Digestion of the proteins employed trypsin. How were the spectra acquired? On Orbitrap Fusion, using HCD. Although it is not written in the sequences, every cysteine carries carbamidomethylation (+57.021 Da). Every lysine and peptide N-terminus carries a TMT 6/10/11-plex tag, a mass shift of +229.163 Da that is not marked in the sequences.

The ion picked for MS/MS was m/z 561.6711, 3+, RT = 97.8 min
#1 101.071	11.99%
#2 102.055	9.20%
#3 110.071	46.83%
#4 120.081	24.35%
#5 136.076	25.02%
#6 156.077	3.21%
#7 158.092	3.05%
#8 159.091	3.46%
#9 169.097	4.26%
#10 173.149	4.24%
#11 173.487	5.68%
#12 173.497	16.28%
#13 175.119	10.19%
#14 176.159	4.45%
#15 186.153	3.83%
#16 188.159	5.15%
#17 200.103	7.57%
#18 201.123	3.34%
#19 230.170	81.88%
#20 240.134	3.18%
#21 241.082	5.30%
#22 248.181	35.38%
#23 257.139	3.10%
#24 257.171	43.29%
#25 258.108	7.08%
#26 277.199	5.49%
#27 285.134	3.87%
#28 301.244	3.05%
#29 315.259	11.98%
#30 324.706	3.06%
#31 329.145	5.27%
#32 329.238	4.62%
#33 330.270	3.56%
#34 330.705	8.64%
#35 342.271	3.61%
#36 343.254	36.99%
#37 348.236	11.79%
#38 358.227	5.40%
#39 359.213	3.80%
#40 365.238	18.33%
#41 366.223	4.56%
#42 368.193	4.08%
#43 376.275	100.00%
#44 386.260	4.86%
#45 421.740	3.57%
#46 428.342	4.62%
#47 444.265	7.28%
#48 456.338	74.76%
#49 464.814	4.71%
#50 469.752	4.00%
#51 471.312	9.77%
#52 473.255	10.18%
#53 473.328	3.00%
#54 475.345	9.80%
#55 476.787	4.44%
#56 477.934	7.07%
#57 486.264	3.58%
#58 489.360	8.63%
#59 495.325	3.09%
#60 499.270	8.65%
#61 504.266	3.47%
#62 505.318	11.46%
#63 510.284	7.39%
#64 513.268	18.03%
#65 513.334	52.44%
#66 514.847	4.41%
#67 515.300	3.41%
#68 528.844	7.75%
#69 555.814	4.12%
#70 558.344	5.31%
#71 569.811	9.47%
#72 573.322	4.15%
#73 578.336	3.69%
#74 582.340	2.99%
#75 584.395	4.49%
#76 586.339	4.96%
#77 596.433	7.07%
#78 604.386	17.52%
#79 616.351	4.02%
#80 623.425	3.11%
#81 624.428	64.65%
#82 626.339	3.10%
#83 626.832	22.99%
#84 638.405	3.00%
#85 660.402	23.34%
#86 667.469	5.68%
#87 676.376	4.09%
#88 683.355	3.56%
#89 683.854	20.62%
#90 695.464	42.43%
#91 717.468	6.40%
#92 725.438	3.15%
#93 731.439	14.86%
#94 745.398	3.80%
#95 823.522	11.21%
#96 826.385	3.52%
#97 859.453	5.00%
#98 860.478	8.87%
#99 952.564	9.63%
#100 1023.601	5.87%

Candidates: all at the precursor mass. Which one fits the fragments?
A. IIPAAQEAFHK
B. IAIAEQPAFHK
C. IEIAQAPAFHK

A
The matched b and y ions number 15 for A, 10 for B and 10 for C.

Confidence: near certain, 99%
Peaks accounted for:
ion	m/z
Imm-Q	101.07
Imm-E	102.06
Imm-H	110.07
Imm-F	120.08
internal PA	169.10
internal AQ	200.10
tag ion	230.17
internal PAA	240.13
internal FH-CO	257.14
y2++	257.17
internal QE	258.11
internal FH	285.13
a1	315.26
internal AQE	329.15
y3++	330.71
b1	343.25
y4++	366.22
internal PAAQ	368.19
y1	376.28
y5-H2O++	421.74
a2	428.34
b2	456.34
y6-NH3++	486.26
y2-H2O	495.33
y2	513.33
a4	596.43
b4	624.43
y3	660.40
a5	667.47
b5	695.46
y4	731.44
b6	823.52
y5	860.48
b7	952.56
b8	1023.60